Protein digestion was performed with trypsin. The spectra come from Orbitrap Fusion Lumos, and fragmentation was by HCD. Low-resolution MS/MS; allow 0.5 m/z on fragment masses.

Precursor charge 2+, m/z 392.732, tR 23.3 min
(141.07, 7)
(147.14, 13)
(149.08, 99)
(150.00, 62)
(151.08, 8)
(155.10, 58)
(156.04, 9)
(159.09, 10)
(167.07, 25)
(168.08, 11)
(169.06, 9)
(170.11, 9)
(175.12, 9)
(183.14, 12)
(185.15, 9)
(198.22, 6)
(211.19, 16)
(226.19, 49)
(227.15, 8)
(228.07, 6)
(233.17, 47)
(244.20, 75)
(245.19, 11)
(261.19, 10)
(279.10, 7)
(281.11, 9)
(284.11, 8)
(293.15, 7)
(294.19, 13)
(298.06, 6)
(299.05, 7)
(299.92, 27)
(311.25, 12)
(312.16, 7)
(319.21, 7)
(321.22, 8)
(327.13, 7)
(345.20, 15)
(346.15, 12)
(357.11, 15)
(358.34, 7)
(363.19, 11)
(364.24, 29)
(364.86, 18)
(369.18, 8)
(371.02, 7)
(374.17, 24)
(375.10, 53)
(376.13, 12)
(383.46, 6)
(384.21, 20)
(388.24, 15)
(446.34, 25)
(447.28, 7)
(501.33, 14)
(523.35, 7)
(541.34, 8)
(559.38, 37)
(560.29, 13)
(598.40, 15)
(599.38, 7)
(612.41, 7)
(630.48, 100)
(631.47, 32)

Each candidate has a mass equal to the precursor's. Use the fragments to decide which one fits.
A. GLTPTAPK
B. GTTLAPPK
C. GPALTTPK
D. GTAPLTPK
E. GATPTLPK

Best fit: C
How many b and y ions does each candidate match? 5 for A, 5 for B, 10 for C, 7 for D and 6 for E.

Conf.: very high, 99%
What each peak is:
147.14	y1
244.20	y2
345.20	y3
446.34	y4
559.38	y5
630.48	y6
364.24	y7^2+
155.10	b2
226.19	b3
612.41	y6-H2O
321.22	b4-H2O
523.35	b6-H2O
198.22	a3
447.28	y4 iso1
560.29	y5 iso1
631.47	y6 iso1